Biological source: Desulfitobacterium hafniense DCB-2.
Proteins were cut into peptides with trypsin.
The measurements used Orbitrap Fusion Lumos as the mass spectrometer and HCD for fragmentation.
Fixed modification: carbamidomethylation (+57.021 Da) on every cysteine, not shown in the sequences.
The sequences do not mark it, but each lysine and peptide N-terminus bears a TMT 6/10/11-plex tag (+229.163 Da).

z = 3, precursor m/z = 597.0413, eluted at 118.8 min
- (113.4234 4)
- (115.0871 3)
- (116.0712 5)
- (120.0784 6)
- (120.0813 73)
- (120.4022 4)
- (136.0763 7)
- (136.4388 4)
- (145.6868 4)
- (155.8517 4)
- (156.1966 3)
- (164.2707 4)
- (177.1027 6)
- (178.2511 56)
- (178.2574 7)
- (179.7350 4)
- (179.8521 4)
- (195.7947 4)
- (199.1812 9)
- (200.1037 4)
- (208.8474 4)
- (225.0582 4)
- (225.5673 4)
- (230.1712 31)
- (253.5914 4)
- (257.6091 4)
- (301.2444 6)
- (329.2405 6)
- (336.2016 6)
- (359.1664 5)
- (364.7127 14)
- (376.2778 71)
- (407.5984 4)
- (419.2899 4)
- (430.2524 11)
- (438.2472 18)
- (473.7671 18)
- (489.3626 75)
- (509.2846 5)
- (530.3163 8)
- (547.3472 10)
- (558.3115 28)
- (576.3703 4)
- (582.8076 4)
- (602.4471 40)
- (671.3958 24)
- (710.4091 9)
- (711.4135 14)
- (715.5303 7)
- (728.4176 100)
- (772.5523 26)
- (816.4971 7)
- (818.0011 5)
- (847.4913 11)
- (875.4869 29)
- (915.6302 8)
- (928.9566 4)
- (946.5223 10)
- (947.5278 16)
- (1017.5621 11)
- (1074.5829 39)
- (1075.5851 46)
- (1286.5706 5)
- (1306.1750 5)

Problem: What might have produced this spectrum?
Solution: AEQLGFAAGLLLK [99%]

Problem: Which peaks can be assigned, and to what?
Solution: Imm-F 120.0813, int(AAG) 200.1037, tag ion 230.1712, y(1) 376.2778, b(2) 430.2524, y(2) 489.3626, a(3) 530.3163, b(3) 558.3115, y(3) 602.4471, b(4) 671.3958, b(5)-H2O 710.4091, y(4) 715.5303, b(5) 728.4176, y(5) 772.5523, a(6) 847.4913, b(6) 875.4869, b(7) 946.5223, b(8) 1017.5621, b(9) 1074.5829, b(9) isotope 1075.5851

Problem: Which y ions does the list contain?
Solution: y1, y2, y3, y4 and y5.

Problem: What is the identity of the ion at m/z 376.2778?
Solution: The peak at m/z 376.2778 comes from y(1), that is, the last residue (K), charge 1+.

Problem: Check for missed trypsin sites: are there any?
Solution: No, none.

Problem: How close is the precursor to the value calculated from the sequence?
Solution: Error +5.9 ppm vs. calculated m/z 597.0378.